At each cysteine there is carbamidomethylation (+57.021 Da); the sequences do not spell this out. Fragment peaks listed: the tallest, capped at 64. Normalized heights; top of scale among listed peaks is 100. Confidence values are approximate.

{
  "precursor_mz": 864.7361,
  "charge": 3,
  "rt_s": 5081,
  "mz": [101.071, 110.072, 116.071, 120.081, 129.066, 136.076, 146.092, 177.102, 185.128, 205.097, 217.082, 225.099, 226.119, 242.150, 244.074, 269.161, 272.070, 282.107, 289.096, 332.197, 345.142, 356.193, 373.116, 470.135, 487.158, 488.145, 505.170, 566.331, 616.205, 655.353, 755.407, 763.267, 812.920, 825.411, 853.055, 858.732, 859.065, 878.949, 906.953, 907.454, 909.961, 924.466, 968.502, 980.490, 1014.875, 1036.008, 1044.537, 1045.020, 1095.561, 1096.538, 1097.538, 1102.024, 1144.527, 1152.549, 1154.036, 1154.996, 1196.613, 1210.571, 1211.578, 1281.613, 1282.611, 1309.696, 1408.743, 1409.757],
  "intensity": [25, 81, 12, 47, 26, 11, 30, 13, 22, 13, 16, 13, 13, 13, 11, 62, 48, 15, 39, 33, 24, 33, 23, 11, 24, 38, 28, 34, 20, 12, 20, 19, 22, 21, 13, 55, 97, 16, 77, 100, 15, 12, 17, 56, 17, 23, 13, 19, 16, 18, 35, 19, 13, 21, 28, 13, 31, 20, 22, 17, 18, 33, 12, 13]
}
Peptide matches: {"QCTDQFGMDTVLVEDRMPLSHL": "99%"}
Calculated monoisotopic mass: 2591.1818 Da
Cleavages seen: 15 of 21
Neutral mass: 2591.186 Da
Order not shown by the fragments: Q1-C2, G7-M8, D15-M17, P18-L19, H21-L22
Ions assigned: {"a1": 101.07, "H immonium": 110.07, "F immonium": 120.08, "FG-CO internal": 177.10, "FG internal": 205.10, "TD internal": 217.08, "SH internal": 225.10, "y2": 269.16, "b2-NH3": 272.07, "b2": 289.10, "TDQ internal": 345.14, "y3": 356.19, "b3-NH3": 373.12, "b4-H2O": 487.16, "b4-NH3": 488.15, "b4": 505.17, "y5": 566.33, "b5-NH3": 616.21, "y11^2": 655.35, "y13^2": 755.41, "b6-NH3": 763.27, "y14^2": 812.92, "p-H2O^3": 858.73, "p-NH3^3": 859.07, "y16^2": 906.95, "y16^2 isotope": 907.45, "y8": 968.50, "y17^2": 980.49, "y18-NH3^2": 1036.01, "y9": 1097.54, "y19^2": 1102.02, "y20^2": 1152.55, "y10": 1196.61, "y11": 1309.70, "y12": 1408.74, "y12 isotope": 1409.76}

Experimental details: The sample originates from Homo sapiens. Experimental condition: extract: whole proteome; method: triplex SILAC (light/medium/heavy), basic reversed-phase fractionation, Q Exactive; silac mix: light DMSO, medium lenalidomide 1 uM, heavy lenalidomide 10 uM; fraction: 06. How were the ions fragmented? By HCD.